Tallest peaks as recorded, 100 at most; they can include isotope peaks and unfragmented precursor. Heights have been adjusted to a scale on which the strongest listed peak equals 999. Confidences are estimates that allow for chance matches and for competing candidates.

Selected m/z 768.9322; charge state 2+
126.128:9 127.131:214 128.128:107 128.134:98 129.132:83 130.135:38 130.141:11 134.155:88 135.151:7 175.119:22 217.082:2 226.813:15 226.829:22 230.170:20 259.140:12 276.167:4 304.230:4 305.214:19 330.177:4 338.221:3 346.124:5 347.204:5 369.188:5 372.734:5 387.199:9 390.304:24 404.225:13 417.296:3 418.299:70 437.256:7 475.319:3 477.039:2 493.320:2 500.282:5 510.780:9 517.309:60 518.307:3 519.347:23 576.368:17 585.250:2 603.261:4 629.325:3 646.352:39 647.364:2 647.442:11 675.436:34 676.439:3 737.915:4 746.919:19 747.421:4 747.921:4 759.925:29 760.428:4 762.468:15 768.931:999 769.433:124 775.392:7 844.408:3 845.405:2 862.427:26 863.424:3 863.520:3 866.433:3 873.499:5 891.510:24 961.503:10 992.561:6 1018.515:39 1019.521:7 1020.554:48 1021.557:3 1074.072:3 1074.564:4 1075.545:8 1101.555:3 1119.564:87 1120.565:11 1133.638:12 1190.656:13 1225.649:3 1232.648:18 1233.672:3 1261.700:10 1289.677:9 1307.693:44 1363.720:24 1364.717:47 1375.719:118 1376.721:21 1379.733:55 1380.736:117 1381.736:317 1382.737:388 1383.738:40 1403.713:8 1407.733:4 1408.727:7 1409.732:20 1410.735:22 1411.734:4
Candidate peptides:
- [+304.2071]-LTGVSEELGATR (very strong, 99%)
Elemental formula: C59[13C]7H114N16[15N]2O23
Monoisotopic mass: 1535.8480 Da
Backbone bonds with an ion: 11 of 11
Precursor neutral mass: 1535.850 Da
Order not fixed by the main ion series: none
Labelled peaks: 175.119 [y1], 276.167 [y2], 347.204 [y3], 404.225 [y4], 517.309 [y5], 646.352 [y6], 775.392 [y7], 862.427 [y8], 961.503 [y9], 1018.515 [y10], 1119.564 [y11], 418.299 [b1], 519.347 [b2], 576.368 [b3], 675.436 [b4], 762.468 [b5], 891.510 [b6], 1020.554 [b7], 1133.638 [b8], 1190.656 [b9], 1261.700 [b10], 259.140 [y2-NH3], 330.177 [y3-NH3], 387.199 [y4-NH3], 500.282 [y5-NH3], 629.325 [y6-NH3], 844.408 [y8-H2O], 1101.555 [y11-H2O], 873.499 [b6-H2O], 390.304 [a1], 647.442 [a4], 863.520 [a6], 992.561 [a7], 759.925 [p-H2O++], 768.931 [p++], 346.124 [internal SEE], 305.214 [tag ion], 126.128 [tag reporter], 127.131 [tag reporter], 128.128 [tag reporter], 128.134 [tag reporter], 129.132 [tag reporter], 130.135 [tag reporter], 130.141 [tag reporter], 134.155 [tag reporter], 135.151 [tag reporter], 676.439 [b4 isotope], 760.428 [p-H2O++ isotope], 769.433 [p++ isotope], 845.405 [y8-H2O isotope], 863.424 [y8 isotope], 1019.521 [y10 isotope], 1021.557 [b7 isotope], 1120.565 [y11 isotope]

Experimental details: The protease here was trypsin. The measurements were made on Orbitrap Fusion Lumos.